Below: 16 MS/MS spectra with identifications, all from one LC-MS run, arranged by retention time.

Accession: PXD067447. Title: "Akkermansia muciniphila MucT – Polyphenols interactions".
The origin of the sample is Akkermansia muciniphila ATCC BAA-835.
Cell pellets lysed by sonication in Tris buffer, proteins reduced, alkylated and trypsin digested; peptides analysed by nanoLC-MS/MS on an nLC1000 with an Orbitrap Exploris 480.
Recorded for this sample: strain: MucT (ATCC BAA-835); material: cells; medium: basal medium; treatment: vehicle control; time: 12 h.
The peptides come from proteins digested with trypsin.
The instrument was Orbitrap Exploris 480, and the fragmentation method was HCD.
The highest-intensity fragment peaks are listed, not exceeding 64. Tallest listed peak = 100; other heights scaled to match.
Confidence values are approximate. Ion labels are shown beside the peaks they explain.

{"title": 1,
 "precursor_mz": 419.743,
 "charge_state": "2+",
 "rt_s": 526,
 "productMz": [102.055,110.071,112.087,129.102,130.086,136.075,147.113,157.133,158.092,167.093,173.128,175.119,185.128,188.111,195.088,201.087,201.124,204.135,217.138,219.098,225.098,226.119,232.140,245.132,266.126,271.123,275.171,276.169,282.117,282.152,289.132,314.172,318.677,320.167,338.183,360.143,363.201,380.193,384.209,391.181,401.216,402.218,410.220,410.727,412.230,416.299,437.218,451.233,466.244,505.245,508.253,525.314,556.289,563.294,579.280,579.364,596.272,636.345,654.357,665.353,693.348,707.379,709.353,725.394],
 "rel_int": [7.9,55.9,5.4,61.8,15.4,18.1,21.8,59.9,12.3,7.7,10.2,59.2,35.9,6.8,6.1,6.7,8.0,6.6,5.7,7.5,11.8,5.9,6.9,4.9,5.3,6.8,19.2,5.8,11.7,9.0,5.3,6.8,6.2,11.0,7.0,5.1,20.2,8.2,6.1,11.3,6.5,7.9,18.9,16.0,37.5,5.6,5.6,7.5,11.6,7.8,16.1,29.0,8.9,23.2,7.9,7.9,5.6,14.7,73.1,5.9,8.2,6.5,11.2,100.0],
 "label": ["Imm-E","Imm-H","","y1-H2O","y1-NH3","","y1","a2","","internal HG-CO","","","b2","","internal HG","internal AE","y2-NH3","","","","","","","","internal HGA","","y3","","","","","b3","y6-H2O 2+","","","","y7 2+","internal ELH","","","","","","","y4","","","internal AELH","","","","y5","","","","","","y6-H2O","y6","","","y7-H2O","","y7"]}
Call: LAELHGAK
Assignment confidence: 0.99
Monoisotopic mass: 837.4709 Da | Intensity explained: 60% | Bond coverage: 6 of 7 | Species: Akkermansia muciniphila | Observed mass: 837.471 Da

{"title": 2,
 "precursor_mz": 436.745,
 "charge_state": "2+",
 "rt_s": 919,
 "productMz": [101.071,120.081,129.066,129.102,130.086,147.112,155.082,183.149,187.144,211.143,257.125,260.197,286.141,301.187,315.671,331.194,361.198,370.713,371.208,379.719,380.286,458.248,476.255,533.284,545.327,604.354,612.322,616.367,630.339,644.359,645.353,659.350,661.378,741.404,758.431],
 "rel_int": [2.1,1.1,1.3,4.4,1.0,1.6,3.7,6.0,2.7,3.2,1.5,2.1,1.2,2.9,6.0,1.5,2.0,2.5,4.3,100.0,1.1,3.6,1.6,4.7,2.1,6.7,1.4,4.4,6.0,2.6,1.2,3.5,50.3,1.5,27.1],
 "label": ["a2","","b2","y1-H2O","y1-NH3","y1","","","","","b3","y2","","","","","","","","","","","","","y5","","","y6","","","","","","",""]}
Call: AGQAGLDLK
Assignment confidence: 0.90
Monoisotopic mass: 871.4763 Da | Intensity explained: 8% | Bond coverage: 5 of 8 | Species: Akkermansia muciniphila | Observed mass: 871.475 Da
Likely co-fragmented peptide: LPGFRPGK, charge 2, m/z 436.26; its peaks: b2 211.14, y3 301.19, y5 604.35, y6 661.38, y7 758.43

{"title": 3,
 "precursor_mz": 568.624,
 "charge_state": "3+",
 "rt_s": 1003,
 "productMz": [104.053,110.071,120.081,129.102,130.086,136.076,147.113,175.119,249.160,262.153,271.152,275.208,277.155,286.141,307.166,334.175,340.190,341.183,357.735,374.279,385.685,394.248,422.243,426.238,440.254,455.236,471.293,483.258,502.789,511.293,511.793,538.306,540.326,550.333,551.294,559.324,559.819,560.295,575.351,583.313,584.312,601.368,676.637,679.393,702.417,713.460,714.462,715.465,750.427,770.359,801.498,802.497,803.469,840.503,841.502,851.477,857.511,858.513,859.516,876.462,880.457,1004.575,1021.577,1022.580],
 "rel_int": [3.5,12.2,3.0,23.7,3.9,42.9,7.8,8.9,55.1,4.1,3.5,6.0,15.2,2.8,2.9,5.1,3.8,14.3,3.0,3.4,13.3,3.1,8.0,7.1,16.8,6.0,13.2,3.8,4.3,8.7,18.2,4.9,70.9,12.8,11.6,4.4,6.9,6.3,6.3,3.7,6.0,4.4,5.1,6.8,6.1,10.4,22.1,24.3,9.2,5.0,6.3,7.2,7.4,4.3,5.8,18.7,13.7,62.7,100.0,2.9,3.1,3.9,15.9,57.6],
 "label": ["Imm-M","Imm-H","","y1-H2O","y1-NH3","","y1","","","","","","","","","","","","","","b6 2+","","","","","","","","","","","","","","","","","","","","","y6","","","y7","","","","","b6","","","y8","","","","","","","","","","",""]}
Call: M[+15.9949]RHSLEMTTAIQAAK
Assignment confidence: 0.90
Monoisotopic mass: 1702.8495 Da | Intensity explained: 10% | Bond coverage: 5 of 14 | Species: Akkermansia muciniphila | Observed mass: 1702.850 Da
Likely co-fragmented peptide: IYGSPIEVKK, charge 2, m/z 567.33; its peaks: y2 275.21, b2 277.16, b3 334.18, y3 374.28, y6 713.46, y8 857.51

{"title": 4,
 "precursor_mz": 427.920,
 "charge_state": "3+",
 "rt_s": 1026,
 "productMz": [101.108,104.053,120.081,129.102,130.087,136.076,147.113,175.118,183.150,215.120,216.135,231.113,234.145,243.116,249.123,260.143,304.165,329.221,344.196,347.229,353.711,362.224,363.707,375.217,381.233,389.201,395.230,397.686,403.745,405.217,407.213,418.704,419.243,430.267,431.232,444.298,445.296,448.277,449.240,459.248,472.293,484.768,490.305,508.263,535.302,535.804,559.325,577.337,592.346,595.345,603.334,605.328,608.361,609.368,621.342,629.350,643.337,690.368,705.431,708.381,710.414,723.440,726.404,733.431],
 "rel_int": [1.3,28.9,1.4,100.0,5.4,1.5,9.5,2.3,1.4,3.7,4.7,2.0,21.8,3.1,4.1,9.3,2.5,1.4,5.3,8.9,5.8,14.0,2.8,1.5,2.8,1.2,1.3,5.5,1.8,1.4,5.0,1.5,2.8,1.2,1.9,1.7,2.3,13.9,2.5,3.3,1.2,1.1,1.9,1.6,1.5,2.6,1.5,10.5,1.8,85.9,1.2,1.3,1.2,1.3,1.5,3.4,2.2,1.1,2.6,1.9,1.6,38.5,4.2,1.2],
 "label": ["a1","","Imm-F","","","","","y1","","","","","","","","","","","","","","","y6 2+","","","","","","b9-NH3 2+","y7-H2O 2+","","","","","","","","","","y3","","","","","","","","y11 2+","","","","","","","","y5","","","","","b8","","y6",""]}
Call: KIAAATPGIFHR
Assignment confidence: 0.90
Monoisotopic mass: 1280.7353 Da | Intensity explained: 7% | Bond coverage: 6 of 11 | Species: Akkermansia muciniphila | Observed mass: 1280.738 Da

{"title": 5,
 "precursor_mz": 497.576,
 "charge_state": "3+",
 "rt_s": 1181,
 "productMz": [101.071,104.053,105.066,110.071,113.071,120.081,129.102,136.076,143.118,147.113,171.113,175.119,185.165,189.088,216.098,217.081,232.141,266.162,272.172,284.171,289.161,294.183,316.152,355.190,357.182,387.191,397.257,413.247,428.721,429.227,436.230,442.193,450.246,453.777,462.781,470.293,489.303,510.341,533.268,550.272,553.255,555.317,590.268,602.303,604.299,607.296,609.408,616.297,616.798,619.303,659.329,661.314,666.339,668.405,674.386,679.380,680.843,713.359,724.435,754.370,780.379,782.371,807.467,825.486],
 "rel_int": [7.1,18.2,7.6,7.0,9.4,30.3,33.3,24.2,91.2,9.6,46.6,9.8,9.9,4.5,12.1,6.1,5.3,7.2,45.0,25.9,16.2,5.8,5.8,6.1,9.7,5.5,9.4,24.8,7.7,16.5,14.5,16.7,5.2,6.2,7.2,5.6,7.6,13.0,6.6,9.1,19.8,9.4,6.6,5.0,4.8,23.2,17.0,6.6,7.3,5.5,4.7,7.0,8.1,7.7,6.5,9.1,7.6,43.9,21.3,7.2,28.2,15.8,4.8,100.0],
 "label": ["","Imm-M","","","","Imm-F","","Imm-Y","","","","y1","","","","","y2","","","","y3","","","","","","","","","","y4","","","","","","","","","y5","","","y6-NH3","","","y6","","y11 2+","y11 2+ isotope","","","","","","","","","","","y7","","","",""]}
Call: MKKEGYFGNFGGR
Assignment confidence: 0.90
Monoisotopic mass: 1489.7136 Da | Intensity explained: 18% | Bond coverage: 8 of 12 | Species: Akkermansia muciniphila | Observed mass: 1489.706 Da
Likely co-fragmented peptide: AVTDVLIHK, charge 2, m/z 498.30; its peaks: y1 147.11, b2 171.11, y2 284.17, b4 387.19, y3 397.26, y4 510.34, y5 609.41, y6 724.44, y7 825.49

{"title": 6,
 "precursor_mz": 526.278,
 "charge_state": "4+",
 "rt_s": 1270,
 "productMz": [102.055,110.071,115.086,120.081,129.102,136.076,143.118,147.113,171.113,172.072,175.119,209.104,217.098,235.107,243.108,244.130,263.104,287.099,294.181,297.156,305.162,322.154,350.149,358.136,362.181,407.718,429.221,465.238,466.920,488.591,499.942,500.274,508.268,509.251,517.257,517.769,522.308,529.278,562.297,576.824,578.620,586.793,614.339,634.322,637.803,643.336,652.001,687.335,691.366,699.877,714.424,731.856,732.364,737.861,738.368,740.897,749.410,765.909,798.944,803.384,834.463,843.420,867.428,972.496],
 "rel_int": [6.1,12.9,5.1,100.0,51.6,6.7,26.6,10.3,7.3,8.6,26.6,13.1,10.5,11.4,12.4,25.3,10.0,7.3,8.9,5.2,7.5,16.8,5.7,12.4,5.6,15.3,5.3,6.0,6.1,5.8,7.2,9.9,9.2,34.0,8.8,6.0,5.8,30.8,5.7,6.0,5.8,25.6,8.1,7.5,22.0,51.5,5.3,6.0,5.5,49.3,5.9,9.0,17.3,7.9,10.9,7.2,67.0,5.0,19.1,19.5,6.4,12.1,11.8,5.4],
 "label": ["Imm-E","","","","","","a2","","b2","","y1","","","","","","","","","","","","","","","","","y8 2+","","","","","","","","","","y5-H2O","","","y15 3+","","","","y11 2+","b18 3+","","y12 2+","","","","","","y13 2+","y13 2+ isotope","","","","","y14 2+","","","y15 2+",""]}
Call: GLVVKMTVSEEREPADVSR
Assignment confidence: 0.90
Could also be: FDGNAVVIIDKDNNPRGTR at M+1 (prob. 0.05)
The evidence is split between these peptides.
Monoisotopic mass: 2101.0838 Da | Intensity explained: 25% | Bond coverage: 8 of 18 | Species: Akkermansia muciniphila | Observed mass: 2101.083 Da

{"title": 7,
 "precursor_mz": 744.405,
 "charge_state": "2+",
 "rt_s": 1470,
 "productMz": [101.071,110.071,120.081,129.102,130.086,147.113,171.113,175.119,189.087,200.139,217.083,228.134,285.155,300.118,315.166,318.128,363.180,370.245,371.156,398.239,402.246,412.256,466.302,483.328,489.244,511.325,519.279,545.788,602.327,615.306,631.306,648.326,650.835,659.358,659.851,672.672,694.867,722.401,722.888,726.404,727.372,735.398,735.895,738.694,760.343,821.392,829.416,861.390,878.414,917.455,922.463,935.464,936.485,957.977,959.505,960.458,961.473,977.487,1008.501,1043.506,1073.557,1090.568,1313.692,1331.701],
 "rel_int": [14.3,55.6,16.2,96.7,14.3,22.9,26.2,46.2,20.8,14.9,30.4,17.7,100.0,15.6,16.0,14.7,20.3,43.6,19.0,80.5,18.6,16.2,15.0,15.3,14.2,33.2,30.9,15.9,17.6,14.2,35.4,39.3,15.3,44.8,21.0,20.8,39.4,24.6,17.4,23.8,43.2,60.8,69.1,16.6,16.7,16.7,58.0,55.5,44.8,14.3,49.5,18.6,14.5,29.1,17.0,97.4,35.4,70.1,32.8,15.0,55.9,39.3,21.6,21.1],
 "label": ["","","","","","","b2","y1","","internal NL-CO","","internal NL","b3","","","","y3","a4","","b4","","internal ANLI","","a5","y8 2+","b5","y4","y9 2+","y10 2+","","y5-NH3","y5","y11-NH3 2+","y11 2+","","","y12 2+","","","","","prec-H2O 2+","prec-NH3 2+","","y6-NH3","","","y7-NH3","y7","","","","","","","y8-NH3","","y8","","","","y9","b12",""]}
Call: VANLIVTEERMGR
Assignment confidence: 0.99
Monoisotopic mass: 1486.7926 Da | Intensity explained: 55% | Bond coverage: 10 of 12 | Species: Akkermansia muciniphila | Observed mass: 1486.795 Da

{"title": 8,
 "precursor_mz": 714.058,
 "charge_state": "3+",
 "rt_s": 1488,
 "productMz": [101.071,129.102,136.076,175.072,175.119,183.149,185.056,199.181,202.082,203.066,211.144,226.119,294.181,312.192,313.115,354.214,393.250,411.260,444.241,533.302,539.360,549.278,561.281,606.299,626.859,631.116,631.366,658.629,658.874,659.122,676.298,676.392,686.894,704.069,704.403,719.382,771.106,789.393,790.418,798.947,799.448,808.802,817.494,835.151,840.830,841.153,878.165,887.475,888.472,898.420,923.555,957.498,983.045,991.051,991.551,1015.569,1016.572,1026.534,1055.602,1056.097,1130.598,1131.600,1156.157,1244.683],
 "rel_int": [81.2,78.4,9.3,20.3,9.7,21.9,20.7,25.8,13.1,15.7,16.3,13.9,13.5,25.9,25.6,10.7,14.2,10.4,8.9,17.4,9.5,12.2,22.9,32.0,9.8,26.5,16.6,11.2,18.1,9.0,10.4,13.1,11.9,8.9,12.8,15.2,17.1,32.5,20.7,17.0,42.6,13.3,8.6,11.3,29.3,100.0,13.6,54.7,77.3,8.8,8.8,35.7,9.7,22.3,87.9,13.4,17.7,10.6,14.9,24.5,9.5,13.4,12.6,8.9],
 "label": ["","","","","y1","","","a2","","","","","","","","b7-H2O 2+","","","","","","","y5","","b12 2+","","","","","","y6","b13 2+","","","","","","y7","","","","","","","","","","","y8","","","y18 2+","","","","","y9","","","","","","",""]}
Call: LIGEGRVEVNGKVIDTPGMR
Assignment confidence: 0.90
Monoisotopic mass: 2139.1470 Da | Intensity explained: 19% | Bond coverage: 7 of 19 | Species: Akkermansia muciniphila | Observed mass: 2139.152 Da
Likely co-fragmented peptide: DSQPLTVKPSSLPQKLDKPALGPNYR, charge 4, m/z 713.14; its peaks: b2 203.07, y4 549.28, y5 606.30, y6 719.38, y7 790.42, y8 887.48, y9 1015.57, y10 1130.60

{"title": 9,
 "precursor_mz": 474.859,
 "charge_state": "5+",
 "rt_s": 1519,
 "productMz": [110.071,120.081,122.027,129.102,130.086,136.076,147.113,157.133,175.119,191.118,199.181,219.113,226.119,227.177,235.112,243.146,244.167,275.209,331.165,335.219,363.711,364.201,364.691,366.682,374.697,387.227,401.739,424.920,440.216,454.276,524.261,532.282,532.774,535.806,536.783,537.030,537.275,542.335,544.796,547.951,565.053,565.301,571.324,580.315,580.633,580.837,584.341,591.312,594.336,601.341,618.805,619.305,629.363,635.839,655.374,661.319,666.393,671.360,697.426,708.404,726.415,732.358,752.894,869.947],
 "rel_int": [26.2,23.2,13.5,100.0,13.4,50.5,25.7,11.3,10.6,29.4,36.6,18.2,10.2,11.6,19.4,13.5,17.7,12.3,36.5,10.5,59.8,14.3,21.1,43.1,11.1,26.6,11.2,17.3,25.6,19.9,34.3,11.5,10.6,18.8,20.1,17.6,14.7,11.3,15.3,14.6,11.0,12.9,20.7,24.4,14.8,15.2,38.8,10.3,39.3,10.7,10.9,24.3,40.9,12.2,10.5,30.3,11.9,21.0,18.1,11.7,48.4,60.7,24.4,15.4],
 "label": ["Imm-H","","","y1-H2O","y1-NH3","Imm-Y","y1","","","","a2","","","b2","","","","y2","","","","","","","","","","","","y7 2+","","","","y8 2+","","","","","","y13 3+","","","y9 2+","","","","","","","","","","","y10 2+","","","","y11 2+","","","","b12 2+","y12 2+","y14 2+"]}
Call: LLNKYPHYAEAYVRDYVKK
Assignment confidence: 0.99
Monoisotopic mass: 2369.2532 Da | Intensity explained: 33% | Bond coverage: 11 of 18 | Species: Akkermansia muciniphila | Observed mass: 2369.259 Da

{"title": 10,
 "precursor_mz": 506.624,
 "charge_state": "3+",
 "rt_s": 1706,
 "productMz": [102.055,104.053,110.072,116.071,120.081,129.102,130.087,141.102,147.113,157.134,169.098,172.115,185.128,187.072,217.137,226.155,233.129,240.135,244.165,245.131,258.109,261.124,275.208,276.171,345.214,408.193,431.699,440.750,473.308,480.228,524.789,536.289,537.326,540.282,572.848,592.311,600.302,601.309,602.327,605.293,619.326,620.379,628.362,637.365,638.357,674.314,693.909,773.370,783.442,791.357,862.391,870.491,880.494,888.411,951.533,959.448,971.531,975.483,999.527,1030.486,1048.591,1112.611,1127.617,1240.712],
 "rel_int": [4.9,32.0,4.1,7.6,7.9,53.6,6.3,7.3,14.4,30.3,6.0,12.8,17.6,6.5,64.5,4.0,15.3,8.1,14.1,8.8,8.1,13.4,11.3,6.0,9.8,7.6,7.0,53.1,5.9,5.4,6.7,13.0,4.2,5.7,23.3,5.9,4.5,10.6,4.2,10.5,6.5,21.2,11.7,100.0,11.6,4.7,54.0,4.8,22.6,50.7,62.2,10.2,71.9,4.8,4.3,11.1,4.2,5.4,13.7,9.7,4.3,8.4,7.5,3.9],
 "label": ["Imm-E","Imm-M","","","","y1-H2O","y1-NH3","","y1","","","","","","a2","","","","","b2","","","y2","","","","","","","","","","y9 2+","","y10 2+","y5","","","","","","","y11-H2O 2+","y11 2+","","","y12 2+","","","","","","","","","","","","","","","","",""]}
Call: MLEAVRILGMEKK
Assignment confidence: 0.99
Monoisotopic mass: 1516.8469 Da | Intensity explained: 38% | Bond coverage: 7 of 12 | Species: Akkermansia muciniphila | Observed mass: 1516.850 Da
Likely co-fragmented peptide: IAGEVKDFDPAPYFKTPK, charge 4, m/z 506.52; its peaks: b2 185.13, y2 244.17, y3 345.21, y4 473.31, y5 620.38, y6 783.44, y7 880.49, y8 951.53, b9 975.48

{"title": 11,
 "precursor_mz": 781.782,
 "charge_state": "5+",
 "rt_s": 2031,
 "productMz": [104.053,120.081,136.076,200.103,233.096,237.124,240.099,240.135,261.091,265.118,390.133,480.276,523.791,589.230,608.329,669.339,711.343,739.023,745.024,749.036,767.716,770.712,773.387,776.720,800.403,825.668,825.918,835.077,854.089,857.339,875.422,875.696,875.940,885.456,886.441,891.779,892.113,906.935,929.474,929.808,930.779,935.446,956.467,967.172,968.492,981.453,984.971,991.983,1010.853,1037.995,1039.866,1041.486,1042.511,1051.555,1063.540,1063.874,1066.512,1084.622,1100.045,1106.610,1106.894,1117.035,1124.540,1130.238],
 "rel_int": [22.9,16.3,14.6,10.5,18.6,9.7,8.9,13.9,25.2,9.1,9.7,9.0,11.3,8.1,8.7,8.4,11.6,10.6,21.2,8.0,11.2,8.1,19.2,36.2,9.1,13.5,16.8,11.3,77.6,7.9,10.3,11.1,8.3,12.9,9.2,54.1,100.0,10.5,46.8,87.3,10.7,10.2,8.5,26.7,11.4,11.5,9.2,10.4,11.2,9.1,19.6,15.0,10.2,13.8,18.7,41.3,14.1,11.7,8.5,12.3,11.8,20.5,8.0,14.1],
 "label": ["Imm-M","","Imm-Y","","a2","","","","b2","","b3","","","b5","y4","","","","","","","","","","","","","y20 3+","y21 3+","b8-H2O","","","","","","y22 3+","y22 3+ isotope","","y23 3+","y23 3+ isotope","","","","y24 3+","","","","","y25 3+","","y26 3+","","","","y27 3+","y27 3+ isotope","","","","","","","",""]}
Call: MEEQAQASMLLLGQARQQYSEGKYQEALDNYRR
Assignment confidence: 0.90
Monoisotopic mass: 3903.8632 Da | Intensity explained: 53% | Bond coverage: 12 of 32 | Species: Akkermansia muciniphila | Observed mass: 3903.874 Da

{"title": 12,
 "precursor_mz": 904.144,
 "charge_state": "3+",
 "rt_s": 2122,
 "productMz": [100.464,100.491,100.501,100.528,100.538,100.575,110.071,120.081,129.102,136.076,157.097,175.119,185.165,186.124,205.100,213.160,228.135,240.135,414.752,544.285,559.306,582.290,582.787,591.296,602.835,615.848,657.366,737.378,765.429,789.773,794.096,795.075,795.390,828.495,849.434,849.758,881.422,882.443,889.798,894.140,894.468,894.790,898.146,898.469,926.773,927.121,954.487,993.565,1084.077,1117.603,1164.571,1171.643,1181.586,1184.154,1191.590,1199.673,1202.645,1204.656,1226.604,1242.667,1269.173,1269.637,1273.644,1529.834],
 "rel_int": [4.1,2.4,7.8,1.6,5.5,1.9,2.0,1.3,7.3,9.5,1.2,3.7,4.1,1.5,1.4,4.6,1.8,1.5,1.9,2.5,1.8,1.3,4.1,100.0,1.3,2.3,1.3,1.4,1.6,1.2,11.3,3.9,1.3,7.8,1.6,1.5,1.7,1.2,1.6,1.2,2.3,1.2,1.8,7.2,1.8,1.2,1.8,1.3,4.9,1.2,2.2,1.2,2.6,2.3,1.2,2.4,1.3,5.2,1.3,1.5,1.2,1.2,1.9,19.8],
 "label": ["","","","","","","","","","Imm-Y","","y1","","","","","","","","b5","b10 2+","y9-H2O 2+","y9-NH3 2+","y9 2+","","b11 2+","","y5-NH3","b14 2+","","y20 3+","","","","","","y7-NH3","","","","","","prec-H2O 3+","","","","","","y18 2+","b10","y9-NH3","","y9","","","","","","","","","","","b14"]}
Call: SKDGRPVTLYILADPWGSPYRYR
Assignment confidence: 0.90
Monoisotopic mass: 2709.4027 Da | Intensity explained: 61% | Bond coverage: 6 of 22 | Species: Akkermansia muciniphila | Observed mass: 2709.410 Da

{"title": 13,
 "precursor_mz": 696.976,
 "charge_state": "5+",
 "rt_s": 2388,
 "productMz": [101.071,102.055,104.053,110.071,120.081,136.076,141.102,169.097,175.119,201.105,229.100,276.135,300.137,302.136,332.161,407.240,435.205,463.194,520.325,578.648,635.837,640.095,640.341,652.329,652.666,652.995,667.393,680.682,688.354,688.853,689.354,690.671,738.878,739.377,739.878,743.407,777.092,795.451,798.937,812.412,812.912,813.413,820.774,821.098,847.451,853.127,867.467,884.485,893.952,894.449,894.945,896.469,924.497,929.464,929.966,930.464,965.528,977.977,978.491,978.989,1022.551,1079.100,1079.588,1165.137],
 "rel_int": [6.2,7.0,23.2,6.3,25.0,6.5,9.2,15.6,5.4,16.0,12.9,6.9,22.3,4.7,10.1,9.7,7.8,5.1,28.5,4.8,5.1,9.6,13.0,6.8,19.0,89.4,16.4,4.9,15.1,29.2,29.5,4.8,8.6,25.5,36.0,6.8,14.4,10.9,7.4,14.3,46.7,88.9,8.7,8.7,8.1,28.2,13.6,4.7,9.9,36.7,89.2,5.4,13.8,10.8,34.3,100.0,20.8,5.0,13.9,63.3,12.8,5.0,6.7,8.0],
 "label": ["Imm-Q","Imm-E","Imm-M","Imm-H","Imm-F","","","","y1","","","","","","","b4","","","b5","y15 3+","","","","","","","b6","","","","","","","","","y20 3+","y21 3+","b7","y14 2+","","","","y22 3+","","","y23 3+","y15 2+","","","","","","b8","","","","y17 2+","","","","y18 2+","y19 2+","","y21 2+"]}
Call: HIGVIFQEPMTALNPVHSIGRQIGESLMLHR
Assignment confidence: 0.90
Monoisotopic mass: 3479.8282 Da | Intensity explained: 23% | Bond coverage: 14 of 30 | Species: Akkermansia muciniphila | Observed mass: 3479.844 Da

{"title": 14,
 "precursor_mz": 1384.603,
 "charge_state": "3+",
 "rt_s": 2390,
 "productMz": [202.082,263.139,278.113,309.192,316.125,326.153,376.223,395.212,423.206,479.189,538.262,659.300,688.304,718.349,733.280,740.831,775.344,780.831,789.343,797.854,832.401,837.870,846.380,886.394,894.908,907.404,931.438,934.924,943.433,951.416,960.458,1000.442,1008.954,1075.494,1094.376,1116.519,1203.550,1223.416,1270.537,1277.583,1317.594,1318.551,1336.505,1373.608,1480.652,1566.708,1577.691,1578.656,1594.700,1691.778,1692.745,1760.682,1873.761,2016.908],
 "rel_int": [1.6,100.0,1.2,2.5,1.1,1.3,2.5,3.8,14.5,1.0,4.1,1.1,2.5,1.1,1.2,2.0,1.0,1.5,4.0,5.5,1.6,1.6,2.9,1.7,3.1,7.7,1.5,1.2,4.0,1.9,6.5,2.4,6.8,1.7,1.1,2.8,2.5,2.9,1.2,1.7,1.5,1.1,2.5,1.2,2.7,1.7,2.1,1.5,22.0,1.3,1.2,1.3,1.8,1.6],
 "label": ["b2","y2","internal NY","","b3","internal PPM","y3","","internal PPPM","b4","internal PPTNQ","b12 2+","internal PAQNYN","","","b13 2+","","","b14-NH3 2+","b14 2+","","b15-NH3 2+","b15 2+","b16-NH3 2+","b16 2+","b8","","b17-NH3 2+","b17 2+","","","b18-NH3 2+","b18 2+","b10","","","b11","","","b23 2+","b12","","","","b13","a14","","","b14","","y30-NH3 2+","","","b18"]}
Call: SNNYGQSRPAQNYNPPPMPPTNQPSNDFGDMDDEIPF
Assignment confidence: 0.90
Monoisotopic mass: 4150.7698 Da | Intensity explained: 83% | Bond coverage: 16 of 36 | Species: Akkermansia muciniphila | Observed mass: 4150.787 Da

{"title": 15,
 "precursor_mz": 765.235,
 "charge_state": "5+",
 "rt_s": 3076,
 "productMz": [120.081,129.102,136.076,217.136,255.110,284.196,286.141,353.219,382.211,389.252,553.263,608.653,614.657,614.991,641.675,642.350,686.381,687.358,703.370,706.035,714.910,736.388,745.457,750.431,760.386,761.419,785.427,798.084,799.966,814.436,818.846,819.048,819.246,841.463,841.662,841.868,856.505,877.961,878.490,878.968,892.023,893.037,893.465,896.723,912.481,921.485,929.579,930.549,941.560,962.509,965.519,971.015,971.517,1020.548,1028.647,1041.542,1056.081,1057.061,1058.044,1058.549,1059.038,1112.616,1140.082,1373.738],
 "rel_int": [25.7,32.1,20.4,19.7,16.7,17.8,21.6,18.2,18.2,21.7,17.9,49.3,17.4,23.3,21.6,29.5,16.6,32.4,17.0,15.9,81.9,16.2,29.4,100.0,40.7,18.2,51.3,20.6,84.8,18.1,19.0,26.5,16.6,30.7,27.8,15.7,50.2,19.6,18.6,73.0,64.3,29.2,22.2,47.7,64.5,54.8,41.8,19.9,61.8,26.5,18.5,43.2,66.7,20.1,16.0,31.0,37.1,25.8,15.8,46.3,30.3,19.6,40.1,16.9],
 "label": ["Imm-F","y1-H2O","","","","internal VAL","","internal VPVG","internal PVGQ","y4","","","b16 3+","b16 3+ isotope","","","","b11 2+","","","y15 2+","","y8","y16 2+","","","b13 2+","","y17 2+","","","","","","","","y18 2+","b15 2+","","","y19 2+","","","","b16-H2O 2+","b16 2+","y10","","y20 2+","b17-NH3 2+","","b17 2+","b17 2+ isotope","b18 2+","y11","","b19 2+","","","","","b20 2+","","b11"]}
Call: EIFREWDKVAVPVGQSVVALVAGNTQVALGTVVGKGK
Assignment confidence: 0.90
Monoisotopic mass: 3821.1203 Da | Intensity explained: 56% | Bond coverage: 14 of 36 | Species: Akkermansia muciniphila | Observed mass: 3821.139 Da

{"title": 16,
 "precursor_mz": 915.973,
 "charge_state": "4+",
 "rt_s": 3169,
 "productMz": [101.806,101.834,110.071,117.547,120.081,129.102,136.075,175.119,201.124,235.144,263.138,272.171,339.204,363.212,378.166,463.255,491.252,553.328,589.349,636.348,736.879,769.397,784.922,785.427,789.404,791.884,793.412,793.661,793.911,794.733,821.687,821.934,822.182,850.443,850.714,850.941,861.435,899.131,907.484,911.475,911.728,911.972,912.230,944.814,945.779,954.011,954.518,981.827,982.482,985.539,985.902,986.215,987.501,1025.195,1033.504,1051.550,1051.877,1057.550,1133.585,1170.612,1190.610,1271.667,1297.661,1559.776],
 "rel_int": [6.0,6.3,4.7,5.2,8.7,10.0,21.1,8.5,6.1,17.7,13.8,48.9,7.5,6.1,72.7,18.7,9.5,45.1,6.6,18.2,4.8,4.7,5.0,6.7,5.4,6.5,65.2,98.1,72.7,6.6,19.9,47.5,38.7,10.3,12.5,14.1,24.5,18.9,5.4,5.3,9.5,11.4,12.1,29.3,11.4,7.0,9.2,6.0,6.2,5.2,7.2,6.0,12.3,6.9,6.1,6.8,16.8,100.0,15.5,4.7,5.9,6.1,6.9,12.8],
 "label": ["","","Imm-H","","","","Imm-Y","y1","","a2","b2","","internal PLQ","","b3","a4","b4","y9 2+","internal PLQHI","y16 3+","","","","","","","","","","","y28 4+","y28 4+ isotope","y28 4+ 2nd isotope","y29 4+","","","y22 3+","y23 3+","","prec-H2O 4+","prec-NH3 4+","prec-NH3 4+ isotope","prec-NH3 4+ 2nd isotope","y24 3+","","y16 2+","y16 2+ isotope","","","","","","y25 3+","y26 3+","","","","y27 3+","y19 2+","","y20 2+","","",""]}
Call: YVDIPLQHISDNMLDAMQRVTDGNYIRTLLR
Assignment confidence: 0.90
Monoisotopic mass: 3659.8552 Da | Intensity explained: 55% | Bond coverage: 13 of 30 | Species: Akkermansia muciniphila | Observed mass: 3659.863 Da